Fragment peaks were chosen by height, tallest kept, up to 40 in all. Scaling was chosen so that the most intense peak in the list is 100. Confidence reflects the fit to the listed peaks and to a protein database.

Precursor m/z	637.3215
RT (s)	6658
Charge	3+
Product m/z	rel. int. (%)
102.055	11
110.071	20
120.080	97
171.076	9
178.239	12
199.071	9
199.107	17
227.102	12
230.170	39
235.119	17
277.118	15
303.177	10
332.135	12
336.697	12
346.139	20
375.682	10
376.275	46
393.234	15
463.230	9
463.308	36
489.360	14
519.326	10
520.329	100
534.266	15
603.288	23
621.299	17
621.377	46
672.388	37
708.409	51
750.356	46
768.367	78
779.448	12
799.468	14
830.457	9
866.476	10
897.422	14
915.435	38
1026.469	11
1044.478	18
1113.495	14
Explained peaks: y1 +K(tmt) = 376.28, y2 +S = 463.31, y3 +G = 520.33, y4 +T = 621.38, y5 +S = 708.41, y6 +A = 779.45, y7 +S = 866.48, b2 +HP = 235.12, b4 +DL = 463.23, b5 +A = 534.27, b6 +S = 621.30, b7 +F = 768.37, b8 +F = 915.44, b9 +E = 1044.48, b3-H2O = 332.14, b6-H2O = 603.29, b7-H2O = 750.36, b7-H2O++ = 375.68, b8-H2O = 897.42, b9-H2O = 1026.47, b10-H2O = 1113.50, int(FE) = 277.12, imm. E = 102.06, imm. H = 110.07, imm. F = 120.08, cleaved tag = 230.17
Sequence: HPDLASFFESASTGSK(tmt) (near certain)
Mods: a TMT 6/10/11-plex tag on K16
Chemical formula: C82[13C]4H129N20[15N]O28
Calculated monoisotopic mass: 1908.9420 Da
Matched intensity: 80%
Bonds covered: 13 of 15
Neutral mass: 1908.943 Da

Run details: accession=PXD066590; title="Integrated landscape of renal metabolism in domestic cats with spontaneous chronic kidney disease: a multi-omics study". organism=Felis catus. Sample details: material: kidney medulla. Proteolytic enzyme: trypsin. Mass spectrometer: Orbitrap Fusion Lumos.